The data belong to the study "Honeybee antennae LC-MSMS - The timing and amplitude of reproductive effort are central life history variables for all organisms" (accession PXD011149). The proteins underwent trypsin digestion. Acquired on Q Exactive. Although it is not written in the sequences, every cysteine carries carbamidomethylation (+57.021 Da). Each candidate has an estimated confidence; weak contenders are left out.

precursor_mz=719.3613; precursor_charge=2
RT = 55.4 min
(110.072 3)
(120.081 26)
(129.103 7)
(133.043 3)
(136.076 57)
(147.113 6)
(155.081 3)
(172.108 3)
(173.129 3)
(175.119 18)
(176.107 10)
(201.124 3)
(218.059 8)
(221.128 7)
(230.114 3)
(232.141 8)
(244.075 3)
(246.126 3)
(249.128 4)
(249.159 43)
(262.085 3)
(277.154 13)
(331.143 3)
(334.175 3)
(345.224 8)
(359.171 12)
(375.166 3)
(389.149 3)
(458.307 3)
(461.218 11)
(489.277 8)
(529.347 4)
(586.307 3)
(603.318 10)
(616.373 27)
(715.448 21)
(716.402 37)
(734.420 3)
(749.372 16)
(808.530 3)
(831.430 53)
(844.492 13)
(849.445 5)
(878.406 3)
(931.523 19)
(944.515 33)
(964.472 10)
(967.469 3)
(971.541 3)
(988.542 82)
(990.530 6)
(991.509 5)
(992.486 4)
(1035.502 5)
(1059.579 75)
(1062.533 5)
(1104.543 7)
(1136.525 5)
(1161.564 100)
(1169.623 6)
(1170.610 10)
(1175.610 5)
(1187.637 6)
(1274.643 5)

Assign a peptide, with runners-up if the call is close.
* YLGCIDLNSLNR, probability 0.99

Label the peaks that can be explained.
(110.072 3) ?
(120.081 26) ?
(129.103 7) ?
(133.043 3) Imm-C(cam)
(136.076 57) Imm-Y
(147.113 6) ?
(155.081 3) ?
(172.108 3) ?
(173.129 3) internal SL-CO
(175.119 18) y1
(176.107 10) ?
(201.124 3) internal SL
(218.059 8) internal GC
(221.128 7) ?
(230.114 3) ?
(232.141 8) ?
(244.075 3) ?
(246.126 3) ?
(249.128 4) ?
(249.159 43) a2
(262.085 3) ?
(277.154 13) b2
(331.143 3) internal LGC
(334.175 3) b3
(345.224 8) ?
(359.171 12) ?
(375.166 3) ?
(389.149 3) internal CID
(458.307 3) ?
(461.218 11) ?
(489.277 8) y4
(529.347 4) ?
(586.307 3) ?
(603.318 10) y5
(616.373 27) ?
(715.448 21) ?
(716.402 37) y6
(734.420 3) ?
(749.372 16) ?
(808.530 3) ?
(831.430 53) y7
(844.492 13) ?
(849.445 5) ?
(878.406 3) ?
(931.523 19) ?
(944.515 33) y8
(964.472 10) ?
(967.469 3) ?
(971.541 3) ?
(988.542 82) ?
(990.530 6) ?
(991.509 5) ?
(992.486 4) ?
(1035.502 5) ?
(1059.579 75) ?
(1062.533 5) ?
(1104.543 7) y9
(1136.525 5) ?
(1161.564 100) y10
(1169.623 6) ?
(1170.610 10) ?
(1175.610 5) ?
(1187.637 6) ?
(1274.643 5) y11
Probable second peptide in the scan: TSDTADDFIEGLR/2 at m/z 720.34, with 345.224: y3, 734.420: y6, 849.445: y7, 964.472: y8, 1035.502: y9